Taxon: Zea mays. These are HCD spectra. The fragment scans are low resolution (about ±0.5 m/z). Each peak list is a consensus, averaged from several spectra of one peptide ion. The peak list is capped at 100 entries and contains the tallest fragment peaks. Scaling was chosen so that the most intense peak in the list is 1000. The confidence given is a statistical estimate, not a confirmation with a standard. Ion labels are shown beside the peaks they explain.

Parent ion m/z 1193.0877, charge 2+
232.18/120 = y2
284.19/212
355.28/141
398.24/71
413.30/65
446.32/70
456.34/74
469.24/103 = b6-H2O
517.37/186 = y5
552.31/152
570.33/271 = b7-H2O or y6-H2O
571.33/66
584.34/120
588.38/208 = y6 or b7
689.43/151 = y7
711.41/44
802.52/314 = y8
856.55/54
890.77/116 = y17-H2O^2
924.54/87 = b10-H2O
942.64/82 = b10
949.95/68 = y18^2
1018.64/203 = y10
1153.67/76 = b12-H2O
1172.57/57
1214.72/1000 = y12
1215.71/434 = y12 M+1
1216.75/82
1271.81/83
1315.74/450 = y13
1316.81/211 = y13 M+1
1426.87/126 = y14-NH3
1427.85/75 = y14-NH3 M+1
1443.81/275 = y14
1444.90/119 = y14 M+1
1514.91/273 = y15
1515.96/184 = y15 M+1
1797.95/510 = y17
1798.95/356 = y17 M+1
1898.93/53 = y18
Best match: AAGGTETPWAQTPVTDLTAVGEGR (high, 99%)
Modified residues: none | Bonds covered: 11 of 23 | Order taken from the database: A1-E6, P8-W9, P13-V14, T15-D16, T18-A19, V20-E22, G23-R24